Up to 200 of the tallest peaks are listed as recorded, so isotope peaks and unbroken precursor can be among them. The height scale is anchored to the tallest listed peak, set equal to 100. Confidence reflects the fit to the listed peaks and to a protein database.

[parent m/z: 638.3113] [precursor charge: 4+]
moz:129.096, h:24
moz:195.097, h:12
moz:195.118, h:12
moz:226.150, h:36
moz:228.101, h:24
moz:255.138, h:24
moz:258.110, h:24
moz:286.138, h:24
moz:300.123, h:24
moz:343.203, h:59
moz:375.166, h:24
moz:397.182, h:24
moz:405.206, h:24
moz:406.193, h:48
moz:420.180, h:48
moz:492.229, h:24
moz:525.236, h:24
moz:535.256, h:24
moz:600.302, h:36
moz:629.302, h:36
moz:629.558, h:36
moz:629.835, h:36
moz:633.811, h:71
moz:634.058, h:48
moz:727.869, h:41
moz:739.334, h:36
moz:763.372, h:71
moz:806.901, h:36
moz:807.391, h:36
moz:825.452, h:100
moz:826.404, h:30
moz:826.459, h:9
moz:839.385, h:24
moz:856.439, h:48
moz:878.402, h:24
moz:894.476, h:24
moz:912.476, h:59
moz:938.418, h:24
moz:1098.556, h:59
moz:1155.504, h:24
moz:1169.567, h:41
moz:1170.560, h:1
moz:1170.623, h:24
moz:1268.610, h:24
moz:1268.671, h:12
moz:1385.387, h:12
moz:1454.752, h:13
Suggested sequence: EGSKQDGHVSAGEVAGESPKQEAPR (confidence 0.90)
Calculated mass: 2549.2106 Da; Mass error: +2.1 ppm; Protein: Calmin (CLMN, A0A8D1V7X1); Taxon: Sus scrofa; Order not shown by the fragments: E1-H8, G12-E13, G16-E17, P19-K20, Q21-E22, A23-R25
Annotation:
825.452 y7
633.811 precursor-18(4+)
763.372 y15(2+)
343.203 y3
912.476 y8
1098.556 y10
420.180 b8(2+)
634.058 precursor-17(4+)
856.439 y17(2+)
727.869 y14(2+)
1169.567 y11
806.901 y16(2+)
600.302 y5
286.138 internal-GEV
894.476 y8-18
938.418 b9
1454.752 y14
1268.671 y12
826.459 y7 13C
1170.560 y11 13C

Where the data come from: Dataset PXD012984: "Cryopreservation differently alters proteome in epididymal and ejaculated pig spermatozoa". Sample from Sus scrofa domesticus. Sample conditions: material: spermatozoa. The protease used was trypsin. Run on TripleTOF 5600.